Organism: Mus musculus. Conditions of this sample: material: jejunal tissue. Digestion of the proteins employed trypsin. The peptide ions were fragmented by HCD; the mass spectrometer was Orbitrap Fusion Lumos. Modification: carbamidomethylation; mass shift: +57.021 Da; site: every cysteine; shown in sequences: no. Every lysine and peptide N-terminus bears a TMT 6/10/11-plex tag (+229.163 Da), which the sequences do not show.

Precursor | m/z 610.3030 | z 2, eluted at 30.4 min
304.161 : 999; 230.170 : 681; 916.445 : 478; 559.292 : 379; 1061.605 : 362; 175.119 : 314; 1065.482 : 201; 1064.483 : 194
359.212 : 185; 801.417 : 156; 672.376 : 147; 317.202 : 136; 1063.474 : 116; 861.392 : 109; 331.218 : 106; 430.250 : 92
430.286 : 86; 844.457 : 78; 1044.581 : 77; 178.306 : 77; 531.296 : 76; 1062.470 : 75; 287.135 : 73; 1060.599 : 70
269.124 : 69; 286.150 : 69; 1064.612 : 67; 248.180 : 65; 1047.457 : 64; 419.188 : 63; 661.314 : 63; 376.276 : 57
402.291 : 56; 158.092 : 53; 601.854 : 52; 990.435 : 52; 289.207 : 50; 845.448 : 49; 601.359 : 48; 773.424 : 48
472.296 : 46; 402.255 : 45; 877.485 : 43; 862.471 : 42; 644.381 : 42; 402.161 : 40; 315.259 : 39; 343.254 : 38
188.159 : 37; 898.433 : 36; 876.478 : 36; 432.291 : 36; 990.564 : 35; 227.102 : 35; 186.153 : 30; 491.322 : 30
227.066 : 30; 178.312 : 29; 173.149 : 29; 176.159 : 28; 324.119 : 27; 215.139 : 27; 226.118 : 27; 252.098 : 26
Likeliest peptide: EAELEDER - almost certain
Formula: C47[13C]4H83N12[15N]O21; Monoisotopic mass: 1218.5931 Da; Precursor mass error: -1.4 ppm; Backbone bonds with an ion: 7 of 7; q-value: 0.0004; Observed mass: 1218.591 Da
Assignments: y1-NH3 158.092, y1 175.119, intact tag 230.170, y2-H2O 286.150, y2-NH3 287.135, y2 304.161, a1 331.218, b1 359.212, y3-NH3 402.161, a2 402.255, y3 419.188, b2 430.250, a3 531.296, b3 559.292, a4 644.381, y5 661.314, b4 672.376, a5 773.424, b5 801.417, y7 861.392, b6-H2O 898.433, b6 916.445